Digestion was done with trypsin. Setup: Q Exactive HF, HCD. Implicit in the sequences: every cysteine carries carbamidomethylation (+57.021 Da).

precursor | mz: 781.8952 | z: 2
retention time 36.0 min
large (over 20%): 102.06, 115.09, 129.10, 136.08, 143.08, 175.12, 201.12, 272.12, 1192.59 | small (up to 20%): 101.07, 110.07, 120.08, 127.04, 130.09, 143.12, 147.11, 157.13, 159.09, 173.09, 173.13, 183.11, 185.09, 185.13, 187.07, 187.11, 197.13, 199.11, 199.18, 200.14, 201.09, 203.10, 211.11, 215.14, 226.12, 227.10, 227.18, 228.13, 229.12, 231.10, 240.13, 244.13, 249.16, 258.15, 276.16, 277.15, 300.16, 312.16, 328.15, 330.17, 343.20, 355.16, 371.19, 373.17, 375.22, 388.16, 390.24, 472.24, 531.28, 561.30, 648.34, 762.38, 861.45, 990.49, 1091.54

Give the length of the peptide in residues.
Residues: 14.

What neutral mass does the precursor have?
1561.776 Da. Working: subtract the proton mass 1.00728 from the m/z, then multiply by 2.

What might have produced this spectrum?
AAEVTTQ[+0.9840]VNSWVEK - 99%

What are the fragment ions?
immonium E: 102.06
a2: 115.09
y1-H2O: 129.10
y1-NH3: 130.09
b2: 143.08
y1: 147.11
immonium W: 159.09
internal AE-CO: 173.09
internal VT-CO: 173.13
internal VT-H2O: 183.11
internal TT-H2O: 185.09
internal AE: 201.09
internal VT: 201.12
internal TT: 203.10
internal EV-H2O: 211.11
internal EV: 229.12
internal TQ[+0.9840]: 231.10
a3: 244.13
y2-H2O: 258.15
b3: 272.12
y2: 276.16
internal AEV: 300.16
internal EVT-H2O: 312.16
internal EVT: 330.17
a4: 343.20
b4: 371.19
y3: 375.22
internal NSW: 388.16
b5: 472.24
y4: 561.30
y5: 648.34
y6: 762.38
y7: 861.45
y8: 990.49
y9: 1091.54
y10: 1192.59

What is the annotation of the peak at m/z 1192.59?
The annotation at m/z 1192.59 is y10, which stands for the last 10 residues (TTQVNSWVEK), charge 1+.

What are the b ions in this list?
b2, b3, b4 and b5.